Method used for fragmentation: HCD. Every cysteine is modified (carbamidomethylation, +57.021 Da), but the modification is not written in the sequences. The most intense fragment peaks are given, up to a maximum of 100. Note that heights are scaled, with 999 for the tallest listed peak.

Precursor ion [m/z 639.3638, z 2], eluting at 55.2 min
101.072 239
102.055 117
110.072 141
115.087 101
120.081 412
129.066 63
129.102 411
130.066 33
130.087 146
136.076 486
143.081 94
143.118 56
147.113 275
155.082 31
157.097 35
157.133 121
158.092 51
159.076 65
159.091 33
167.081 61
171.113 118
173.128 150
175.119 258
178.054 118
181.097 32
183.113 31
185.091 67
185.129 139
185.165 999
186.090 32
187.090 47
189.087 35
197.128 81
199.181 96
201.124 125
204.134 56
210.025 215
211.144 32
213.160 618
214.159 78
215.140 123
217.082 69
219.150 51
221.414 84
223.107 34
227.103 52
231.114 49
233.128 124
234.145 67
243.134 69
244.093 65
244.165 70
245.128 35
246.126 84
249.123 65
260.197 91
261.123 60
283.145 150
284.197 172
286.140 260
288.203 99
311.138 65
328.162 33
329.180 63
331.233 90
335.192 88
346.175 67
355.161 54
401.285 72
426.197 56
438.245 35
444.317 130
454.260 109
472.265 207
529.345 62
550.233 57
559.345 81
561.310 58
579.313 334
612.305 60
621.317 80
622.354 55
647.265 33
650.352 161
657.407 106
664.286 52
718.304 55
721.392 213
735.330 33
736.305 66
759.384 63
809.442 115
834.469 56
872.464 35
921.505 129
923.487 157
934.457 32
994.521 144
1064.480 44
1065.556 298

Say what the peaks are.
y_1-H2O 129.102
y_1-NH3 130.087
immonium Y 136.076
y_1 147.113
a_2 185.165
b_2 213.160
y_2 260.197
b_3 284.197
y_3 331.233
y_4 444.317
y_5 559.345
y_7 809.442
y_8 923.487
y_9 994.521
y_10 1065.556

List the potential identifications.
1. VLAANSYDLAIK, probability 0.90

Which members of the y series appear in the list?
y1, y2, y3, y4, y5, y7, y8, y9 and y10.

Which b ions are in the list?
b2 and b3.